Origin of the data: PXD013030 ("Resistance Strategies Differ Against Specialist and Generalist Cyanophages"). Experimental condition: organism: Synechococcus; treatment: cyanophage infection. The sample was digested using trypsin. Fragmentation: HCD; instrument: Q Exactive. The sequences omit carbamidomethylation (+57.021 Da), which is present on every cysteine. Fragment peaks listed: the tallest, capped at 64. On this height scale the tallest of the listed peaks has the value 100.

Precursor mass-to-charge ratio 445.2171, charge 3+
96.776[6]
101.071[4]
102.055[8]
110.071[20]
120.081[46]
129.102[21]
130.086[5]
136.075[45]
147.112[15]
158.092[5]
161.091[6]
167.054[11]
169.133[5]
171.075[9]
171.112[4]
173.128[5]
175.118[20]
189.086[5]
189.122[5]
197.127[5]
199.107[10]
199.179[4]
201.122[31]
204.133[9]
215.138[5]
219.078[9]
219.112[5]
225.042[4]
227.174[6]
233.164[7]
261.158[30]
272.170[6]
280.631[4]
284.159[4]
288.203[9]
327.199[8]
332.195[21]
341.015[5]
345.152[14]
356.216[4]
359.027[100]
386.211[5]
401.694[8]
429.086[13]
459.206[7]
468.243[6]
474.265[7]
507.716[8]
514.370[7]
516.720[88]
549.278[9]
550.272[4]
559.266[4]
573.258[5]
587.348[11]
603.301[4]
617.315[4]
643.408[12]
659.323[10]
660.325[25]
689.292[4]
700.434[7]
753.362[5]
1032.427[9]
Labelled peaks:
189.122 → y2
280.631 → b5++
689.292 → b6
345.152 → b6++
401.694 → b7++
459.206 → b8++
1032.427 → b9
516.720 → b9++
573.258 → b10++
171.112 → y2-H2O
507.716 → b9-H2O++
102.055 → imm E
110.071 → imm H
Candidates, best first:
1. HGIDHELDDLIG	0.99
Elemental formula: C57H88N16O21 | Mass error: -1.1 ppm | Backbone bonds with an ion: 6 of 11 | Neutral mass: 1332.629 Da | Stretches of unproven order: H1-H5, I11-G12